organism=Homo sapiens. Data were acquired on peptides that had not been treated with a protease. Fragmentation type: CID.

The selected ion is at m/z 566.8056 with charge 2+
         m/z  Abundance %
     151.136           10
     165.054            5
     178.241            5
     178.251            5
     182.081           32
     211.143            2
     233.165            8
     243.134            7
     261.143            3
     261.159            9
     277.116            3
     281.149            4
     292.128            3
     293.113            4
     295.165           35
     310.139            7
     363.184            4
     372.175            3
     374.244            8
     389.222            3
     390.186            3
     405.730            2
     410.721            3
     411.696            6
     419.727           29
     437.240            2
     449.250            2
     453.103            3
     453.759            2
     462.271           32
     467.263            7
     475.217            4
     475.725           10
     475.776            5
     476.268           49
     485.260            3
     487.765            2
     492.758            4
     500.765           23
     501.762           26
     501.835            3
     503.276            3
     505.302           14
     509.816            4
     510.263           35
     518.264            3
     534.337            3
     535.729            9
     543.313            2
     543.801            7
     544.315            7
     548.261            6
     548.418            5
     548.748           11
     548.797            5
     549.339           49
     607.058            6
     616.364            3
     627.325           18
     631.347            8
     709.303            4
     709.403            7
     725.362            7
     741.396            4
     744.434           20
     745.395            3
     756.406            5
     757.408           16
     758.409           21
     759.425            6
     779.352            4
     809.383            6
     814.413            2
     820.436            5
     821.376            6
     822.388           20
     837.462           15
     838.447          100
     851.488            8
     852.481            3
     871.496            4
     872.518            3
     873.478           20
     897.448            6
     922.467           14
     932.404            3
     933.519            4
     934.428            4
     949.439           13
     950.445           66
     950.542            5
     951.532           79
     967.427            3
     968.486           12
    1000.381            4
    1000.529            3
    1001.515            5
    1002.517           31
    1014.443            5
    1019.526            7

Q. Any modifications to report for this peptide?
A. Modifications to report: none.

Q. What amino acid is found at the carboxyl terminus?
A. Residue: tyrosine (Y).

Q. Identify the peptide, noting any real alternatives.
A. LPLTHFELY (very strong)

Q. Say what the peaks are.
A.
m/z 182.081: y1
m/z 211.143: b2
m/z 295.165: y2
m/z 410.721: b7-H2O 2+
m/z 419.727: b7 2+
m/z 449.250: internal PLTH
m/z 467.263: b8-H2O 2+
m/z 476.268: b8 2+
m/z 510.263: y8 2+
m/z 709.403: b6
m/z 725.362: internal PLTHFE
m/z 809.383: y6
m/z 820.436: b7-H2O
m/z 838.447: b7
m/z 922.467: y7
m/z 933.519: b8-H2O
m/z 951.532: b8
m/z 1001.515: y8-H2O
m/z 1019.526: y8
Looks chimeric with: KLM[Oxidation]ELLEEI/2 at m/z 567.31, with y2 261.143, b3 389.222, y3 390.186, b4 518.264, b5 631.347, b6 744.434, y6 745.395, b7 873.478, b8 1002.517